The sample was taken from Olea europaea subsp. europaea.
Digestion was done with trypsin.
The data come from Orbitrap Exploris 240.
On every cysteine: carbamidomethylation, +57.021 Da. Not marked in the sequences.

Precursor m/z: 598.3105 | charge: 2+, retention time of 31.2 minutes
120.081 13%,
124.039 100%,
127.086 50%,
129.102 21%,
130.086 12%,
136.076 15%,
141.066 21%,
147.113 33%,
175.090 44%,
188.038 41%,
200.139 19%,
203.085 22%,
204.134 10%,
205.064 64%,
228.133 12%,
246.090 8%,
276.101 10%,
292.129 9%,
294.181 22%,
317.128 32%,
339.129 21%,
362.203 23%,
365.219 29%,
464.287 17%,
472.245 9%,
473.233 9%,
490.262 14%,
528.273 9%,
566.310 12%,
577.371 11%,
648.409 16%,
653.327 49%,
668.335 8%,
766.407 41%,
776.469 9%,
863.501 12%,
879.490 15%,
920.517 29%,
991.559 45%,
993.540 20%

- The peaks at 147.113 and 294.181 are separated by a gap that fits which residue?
  The spacing of 147.068 matches phenylalanine (F), whose residue mass is 147.068.

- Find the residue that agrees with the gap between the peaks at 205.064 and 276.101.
  The spacing comes out at 71.037. That corresponds to alanine (A), residue mass 71.037.

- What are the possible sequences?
  GM[Oxidation]AGSQALVAFK
Conf.: 99%

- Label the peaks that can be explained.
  [(120.08, "imm F"), (129.10, "y1-H2O"), (130.09, "y1-NH3"), (141.07, "b2-CH4SO"), (147.11, "y1"), (205.06, "b2"), (276.10, "b3"), (294.18, "y2"), (365.22, "y3"), (464.29, "y4"), (566.31, "precursor-CH4SO(2+)"), (577.37, "y5"), (648.41, "y6"), (668.34, "b8-CH4SO"), (776.47, "y7"), (863.50, "y8"), (920.52, "y9"), (991.56, "y10")]

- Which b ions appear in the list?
  b2 and b3.

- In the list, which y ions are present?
  y1, y2, y3, y4, y5, y6, y7, y8, y9 and y10.

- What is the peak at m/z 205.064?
  m/z 205.064 is b2: the first 2 residues (GM), charge 1+.